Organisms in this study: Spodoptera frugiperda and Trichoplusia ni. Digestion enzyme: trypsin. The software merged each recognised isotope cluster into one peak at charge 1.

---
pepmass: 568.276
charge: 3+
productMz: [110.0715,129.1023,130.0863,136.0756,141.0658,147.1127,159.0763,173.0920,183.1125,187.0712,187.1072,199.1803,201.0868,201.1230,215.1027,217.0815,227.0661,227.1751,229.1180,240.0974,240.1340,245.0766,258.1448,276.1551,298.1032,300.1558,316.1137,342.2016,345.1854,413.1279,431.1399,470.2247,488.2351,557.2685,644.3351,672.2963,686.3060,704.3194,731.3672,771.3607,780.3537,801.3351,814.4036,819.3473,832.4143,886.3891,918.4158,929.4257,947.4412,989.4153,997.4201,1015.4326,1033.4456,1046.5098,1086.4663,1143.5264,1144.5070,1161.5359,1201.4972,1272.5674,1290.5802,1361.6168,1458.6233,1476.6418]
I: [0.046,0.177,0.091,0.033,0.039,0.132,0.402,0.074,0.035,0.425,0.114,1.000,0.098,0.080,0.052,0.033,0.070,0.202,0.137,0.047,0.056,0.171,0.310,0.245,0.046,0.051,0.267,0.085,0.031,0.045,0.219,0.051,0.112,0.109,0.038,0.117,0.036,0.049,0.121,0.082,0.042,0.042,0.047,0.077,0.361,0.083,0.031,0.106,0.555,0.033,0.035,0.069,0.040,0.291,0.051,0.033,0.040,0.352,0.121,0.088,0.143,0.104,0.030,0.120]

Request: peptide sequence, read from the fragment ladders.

The 3+ precursor at m/z 568.276 corresponds to a neutral mass of 1701.806 Da.

y series from the C-terminal end, starting value H2O + H+ (19.018):
y1 147.1127: +128.0949 = K
y2 276.1551: +129.0424 = E
y4 488.2351: +212.0800 = a gap that fits D + P (order open)
y5 644.3351: +156.1000 = R
y6 731.3672: +87.0321 = S
y7 832.4143: +101.0471 = T
y8 947.4412: +115.0269 = D
y9 1046.5098: +99.0686 = V
y10 1161.5359: +115.0261 = D
y11 1290.5802: +129.0443 = E
y12 1361.6168: +71.0366 = A
y13 1476.6418: +115.0250 = D
Last y -> MH+ (whole peptide): 226.17 = maybe L/I + L/I

b series, N-terminal end first, starting from the mass of a proton (1.007):
b2 227.1751: +226.1678 = maybe L/I + L/I
b3 342.2016: +115.0265 = D

These steps get as far as (226.1678 Da)DAEDVDTSR(212.0800 Da)EK, leaving the gaps open.

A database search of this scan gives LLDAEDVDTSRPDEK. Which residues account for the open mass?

LL weighs 226.168, for the gap of 226.1678.
PD weighs 212.080, for the gap of 212.0800.
Peptide mass: 1701.806 Da (calculated).

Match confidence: secure
Fragment matches:
147.1127,y1
276.1551,y2
488.2351,y4
644.3351,y5
731.3672,y6
832.4143,y7
947.4412,y8
1046.5098,y9
1161.5359,y10
1290.5802,y11
1361.6168,y12
1476.6418,y13
227.1751,b2
342.2016,b3
129.1023,y1-18
130.0863,y1-17
258.1448,y2-18
470.2247,y4-18
814.4036,y7-18
929.4257,y8-18
1143.5264,y10-18
1144.5070,y10-17
1272.5674,y11-18
1458.6233,y13-18
199.1803,a2
159.0763,internal DA-28
173.0920,internal AE-28
187.0712,internal DA
187.1072,internal DV-28
201.0868,internal AE
201.1230,internal LD-28
215.1027,internal DV
217.0815,internal DT
227.0661,internal ED-18
229.1180,internal LD
245.0766,internal ED
298.1032,internal DAE-18
300.1558,internal LDA
316.1137,internal DAE
345.1854,internal TSR
431.1399,internal DAED